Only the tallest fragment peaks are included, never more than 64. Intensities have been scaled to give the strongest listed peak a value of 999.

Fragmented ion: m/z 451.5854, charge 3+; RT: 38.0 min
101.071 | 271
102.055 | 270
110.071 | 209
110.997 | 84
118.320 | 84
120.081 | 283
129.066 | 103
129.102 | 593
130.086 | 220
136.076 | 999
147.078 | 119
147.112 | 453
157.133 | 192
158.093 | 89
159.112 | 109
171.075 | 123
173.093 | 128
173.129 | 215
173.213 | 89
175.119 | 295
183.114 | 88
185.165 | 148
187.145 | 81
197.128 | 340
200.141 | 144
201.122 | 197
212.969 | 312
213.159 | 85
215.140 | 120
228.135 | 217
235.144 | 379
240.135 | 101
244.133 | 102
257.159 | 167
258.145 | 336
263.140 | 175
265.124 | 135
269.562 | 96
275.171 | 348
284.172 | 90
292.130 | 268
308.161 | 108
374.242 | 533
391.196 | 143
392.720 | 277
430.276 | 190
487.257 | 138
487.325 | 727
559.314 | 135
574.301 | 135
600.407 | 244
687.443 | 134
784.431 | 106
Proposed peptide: VYQSSTSLLVQK (very high, 99%)
Precursor mass error: -0.3 ppm
Share of listed intensity explained: 49%
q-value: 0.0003
Protein match: Two pore channel 3 (TPC3, C4IXV8)
Organism: Bos taurus
Measured neutral mass: 1351.734 Da
Order not shown by the fragments: V1-Y2, S4-T6
What each peak is: imm Y at 136.08, y4 at 487.33, y1-H2O at 129.10, y3 at 374.24, y1 at 147.11, a2 at 235.14, y2 at 275.17, y2-NH3 at 258.15, imm Q at 101.07, y5 at 600.41, y1-NH3 at 130.09, b2 at 263.14, y2-H2O at 257.16, b3 at 391.20, y6 at 687.44

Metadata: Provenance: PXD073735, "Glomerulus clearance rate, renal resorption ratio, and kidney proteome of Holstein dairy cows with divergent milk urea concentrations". The sample was sourced from Bos taurus. Recorded for this sample: strain: German Holstein; material: kidney cortex and medulla; medium: total mixed ration, 15% crude protein. The peptides result from digestion with trypsin. Which instrument? Q Exactive HF.